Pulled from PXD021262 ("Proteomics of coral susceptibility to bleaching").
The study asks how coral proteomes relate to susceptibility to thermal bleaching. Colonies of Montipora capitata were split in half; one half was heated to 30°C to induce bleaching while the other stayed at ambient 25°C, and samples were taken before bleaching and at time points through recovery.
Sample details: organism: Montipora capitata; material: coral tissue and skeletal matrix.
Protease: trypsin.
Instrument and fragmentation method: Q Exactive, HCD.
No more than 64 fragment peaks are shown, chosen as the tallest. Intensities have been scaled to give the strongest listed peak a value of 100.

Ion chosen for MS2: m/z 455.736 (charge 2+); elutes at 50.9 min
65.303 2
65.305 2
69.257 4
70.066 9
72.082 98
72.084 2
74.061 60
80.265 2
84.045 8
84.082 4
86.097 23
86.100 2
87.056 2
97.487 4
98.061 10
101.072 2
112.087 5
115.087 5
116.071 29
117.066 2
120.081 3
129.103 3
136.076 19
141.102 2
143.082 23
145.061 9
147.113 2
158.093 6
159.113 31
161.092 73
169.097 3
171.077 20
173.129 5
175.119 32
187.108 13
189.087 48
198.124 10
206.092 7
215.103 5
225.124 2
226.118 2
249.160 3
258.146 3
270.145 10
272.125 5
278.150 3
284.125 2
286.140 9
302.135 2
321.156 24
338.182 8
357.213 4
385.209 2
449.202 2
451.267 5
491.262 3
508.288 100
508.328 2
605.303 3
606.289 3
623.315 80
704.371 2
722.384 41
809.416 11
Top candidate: TSVDGLYR
Chance of being right: 99%
Mods: none
Monoisotopic mass: 909.4556 Da
Matched intensity: 81%
Bond coverage: 7 of 7
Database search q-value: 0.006
Identified fragments: 508.288 = y4, 72.082 = imm(V), 623.315 = y5, 161.092 = a2, 74.061 = a1, 189.087 = b2, 722.384 = y6, 175.119 = y1, 159.113 = internal SV-CO, 321.156 = y2-NH3, 86.097 = imm(L/I), 171.077 = b2-H2O, 136.076 = imm(Y), 187.108 = internal SV, 809.416 = y7, 270.145 = b3-H2O, 286.140 = internal DGL, 338.182 = y2, 158.093 = y1-NH3, 112.087 = imm(R-NH3), 272.125 = internal VDG, 451.267 = y3, 215.103 = internal VD, 491.262 = y4-NH3, 606.289 = y5-NH3, 169.097 = internal SV-H2O, 605.303 = y5-H2O, 302.135 = internal SVD, 704.371 = y6-H2O, 385.209 = internal VDGL, 284.125 = internal SVD-H2O, 449.202 = internal DGLY